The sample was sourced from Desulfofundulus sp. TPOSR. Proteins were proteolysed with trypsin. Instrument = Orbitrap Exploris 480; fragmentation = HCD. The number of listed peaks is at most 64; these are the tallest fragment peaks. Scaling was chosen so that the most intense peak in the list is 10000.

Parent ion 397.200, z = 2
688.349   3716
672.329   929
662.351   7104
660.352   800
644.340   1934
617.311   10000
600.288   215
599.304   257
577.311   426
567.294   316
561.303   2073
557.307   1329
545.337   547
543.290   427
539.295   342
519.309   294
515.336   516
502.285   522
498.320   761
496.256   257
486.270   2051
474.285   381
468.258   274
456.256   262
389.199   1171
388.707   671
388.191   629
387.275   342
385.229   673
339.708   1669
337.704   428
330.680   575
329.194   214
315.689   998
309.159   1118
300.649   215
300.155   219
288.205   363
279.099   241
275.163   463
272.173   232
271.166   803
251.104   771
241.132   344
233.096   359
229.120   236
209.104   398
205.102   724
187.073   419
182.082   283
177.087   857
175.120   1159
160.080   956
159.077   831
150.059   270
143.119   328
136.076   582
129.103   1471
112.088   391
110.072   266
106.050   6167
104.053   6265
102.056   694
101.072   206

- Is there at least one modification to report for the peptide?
  None to report.

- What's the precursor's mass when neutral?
  792.385 Da, where the mass equals 2 times (m/z − 1.00728).

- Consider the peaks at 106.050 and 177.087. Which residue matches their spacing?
  The residue matching the gap of 71.037 is alanine (A), residue mass 71.037.

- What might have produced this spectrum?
  #1 MTRIDAS [very strong]

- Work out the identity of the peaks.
  b5: 617.311
y6: 662.351
imm M: 104.053
y1: 106.050
b6: 688.349
y5: 561.303
int(TRID): 486.270
y6-H2O: 644.340
b3: 389.199
b5^2+: 309.159
y2: 177.087
y2-H2O: 159.077
a6: 660.352
a2: 205.102
precursor-H2O^2+: 388.191
b4: 502.285
y5-H2O: 543.290
int(DA): 187.073
imm R-NH3: 112.088
b2: 233.096
int(RIDA): 456.256
b5-H2O: 599.304
int(ID): 229.120
b5-H2O^2+: 300.155
b5-NH3^2+: 300.649
b5-NH3: 600.288

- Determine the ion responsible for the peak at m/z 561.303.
  The ion observed at m/z 561.303 is y5. It represents the last 5 residues (RIDAS), charge 1+.

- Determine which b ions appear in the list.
  b2, b3, b4, b5 and b6.

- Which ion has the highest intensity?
  m/z 617.311 represents b5, namely the first 5 residues (MTRID), charge 1+.

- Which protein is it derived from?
  Small ribosomal subunit protein uS5 (rpsE, A0A1M6G9G6, Desulfofundulus thermosubterraneus), residues 1 to 7.